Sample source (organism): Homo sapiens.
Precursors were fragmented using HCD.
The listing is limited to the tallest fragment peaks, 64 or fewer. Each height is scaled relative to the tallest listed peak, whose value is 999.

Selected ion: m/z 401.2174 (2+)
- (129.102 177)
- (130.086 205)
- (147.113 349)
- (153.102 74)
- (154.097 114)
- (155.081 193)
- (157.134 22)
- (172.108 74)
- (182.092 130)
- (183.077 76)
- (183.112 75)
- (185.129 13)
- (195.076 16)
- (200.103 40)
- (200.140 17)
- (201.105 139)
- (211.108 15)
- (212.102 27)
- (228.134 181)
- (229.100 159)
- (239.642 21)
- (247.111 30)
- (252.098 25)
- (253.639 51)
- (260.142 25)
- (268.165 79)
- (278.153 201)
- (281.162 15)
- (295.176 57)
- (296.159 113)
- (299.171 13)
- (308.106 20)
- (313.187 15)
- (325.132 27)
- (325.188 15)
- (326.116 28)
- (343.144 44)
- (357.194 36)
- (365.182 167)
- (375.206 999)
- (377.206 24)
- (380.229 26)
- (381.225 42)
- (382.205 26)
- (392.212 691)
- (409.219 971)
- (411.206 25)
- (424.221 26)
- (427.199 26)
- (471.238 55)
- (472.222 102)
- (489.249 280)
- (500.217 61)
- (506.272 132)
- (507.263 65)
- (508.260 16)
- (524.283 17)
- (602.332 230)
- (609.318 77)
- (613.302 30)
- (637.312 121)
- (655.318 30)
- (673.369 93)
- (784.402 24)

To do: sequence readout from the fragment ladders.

Precursor neutral mass is 800.420 Da (m/z 401.2174, charge state 2+).

Starting from water plus a proton (19.018), the y series reads from the C-terminus:
y1 147.113: +128.095 = K
y2 278.153: +131.040 = M
y3 375.206: +97.053 = P
y4 489.249: +114.043 = N
y5 602.332: +113.083 = L/I
y6 673.369: +71.037 = A
MH+ exceeds the last y ion by 128.06, corresponding to Q

b series, read from the N-terminus, starting from a proton (1.007):
b2 200.103: +199.096 = perhaps A + Q (order unknown)
b3 313.187: +113.084 = L/I
b5 524.283: +211.096 = perhaps N + P (order unknown)
b6 655.318: +131.035 = M
What is left from the last b ion to MH+ less water: 128.10 = K

This spectrum was matched to QALNPMK, which has a computed mass of 800.421 Da. The ladders do not distinguish L from I.

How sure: 0.99
Fragment ions: y1-H2O at 129.102 | y1-NH3 at 130.086 | y1 at 147.113 | internal AL-CO at 157.134 | a2 at 172.108 | b2-H2O at 182.092 | b2-NH3 at 183.077 | internal AL at 185.129 | b2 at 200.103 | internal LN-CO at 200.140 | internal PM-CO at 201.105 | internal NP at 212.102 | internal LN at 228.134 | internal PM at 229.100 | y2-H2O at 260.142 | y2 at 278.153 | b3-H2O at 295.176 | b3-NH3 at 296.159 | internal ALN at 299.171 | b3 at 313.187 | internal LNP at 325.188 | internal NPM at 343.144 | y3-H2O at 357.194 | y3 at 375.206 | p-H2O^2 at 392.212 | b4-H2O at 409.219 | y4-H2O at 471.238 | y4-NH3 at 472.222 | y4 at 489.249 | b5-H2O at 506.272 | b5 at 524.283 | y5 at 602.332 | b6-H2O at 637.312 | b6 at 655.318 | y6 at 673.369